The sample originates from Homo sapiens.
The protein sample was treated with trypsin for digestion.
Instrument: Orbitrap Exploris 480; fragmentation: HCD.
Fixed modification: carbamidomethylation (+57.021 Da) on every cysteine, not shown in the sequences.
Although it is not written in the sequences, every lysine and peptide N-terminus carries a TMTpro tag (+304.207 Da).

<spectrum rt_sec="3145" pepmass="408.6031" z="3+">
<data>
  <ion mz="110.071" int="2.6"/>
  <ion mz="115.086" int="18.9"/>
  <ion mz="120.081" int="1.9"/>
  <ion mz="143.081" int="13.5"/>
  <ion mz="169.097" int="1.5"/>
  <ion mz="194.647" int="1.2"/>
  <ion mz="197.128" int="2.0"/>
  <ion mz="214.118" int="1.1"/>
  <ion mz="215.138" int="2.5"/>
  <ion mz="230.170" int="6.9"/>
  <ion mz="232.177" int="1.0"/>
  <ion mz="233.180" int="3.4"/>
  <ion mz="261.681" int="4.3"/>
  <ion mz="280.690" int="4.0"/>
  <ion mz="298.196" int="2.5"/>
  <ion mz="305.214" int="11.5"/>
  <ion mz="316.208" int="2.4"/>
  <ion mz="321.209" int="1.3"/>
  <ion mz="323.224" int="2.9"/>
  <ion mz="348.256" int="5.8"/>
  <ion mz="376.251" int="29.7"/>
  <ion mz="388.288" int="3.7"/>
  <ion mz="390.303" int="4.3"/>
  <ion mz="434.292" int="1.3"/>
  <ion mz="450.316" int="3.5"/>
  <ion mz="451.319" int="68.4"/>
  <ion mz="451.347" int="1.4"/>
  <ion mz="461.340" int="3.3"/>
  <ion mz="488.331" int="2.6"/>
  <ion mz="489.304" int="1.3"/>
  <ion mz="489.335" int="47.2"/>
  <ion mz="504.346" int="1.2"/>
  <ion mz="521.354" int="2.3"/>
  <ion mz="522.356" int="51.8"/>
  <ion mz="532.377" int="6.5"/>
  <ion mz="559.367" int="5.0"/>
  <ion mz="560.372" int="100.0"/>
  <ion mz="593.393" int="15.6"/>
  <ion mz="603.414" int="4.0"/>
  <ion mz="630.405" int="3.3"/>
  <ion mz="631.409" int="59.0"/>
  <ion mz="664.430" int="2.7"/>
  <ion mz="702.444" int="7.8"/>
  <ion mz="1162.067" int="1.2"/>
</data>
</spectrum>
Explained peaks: 451.32 is y1+; 522.36 is y2+; 261.68 is y2++; 593.39 is y3+; 664.43 is y4+; 376.25 is b1+; 489.34 is b2+; 560.37 is b3+; 631.41 is b4+; 702.44 is b5+; 434.29 is y1-NH3+; 504.35 is y2-H2O+; 348.26 is a1+; 461.34 is a2+; 532.38 is a3+; 603.41 is a4+; 115.09 is internal AA-CO; 143.08 is internal AA; 214.12 is internal AAA; 305.21 is whole tag
ID: ALAAAAK (99%)
Modified residues: only the fixed ones | Calculated mass: 1222.7895 Da | Share of listed intensity explained: 88% | Cleavages seen: 6 of 6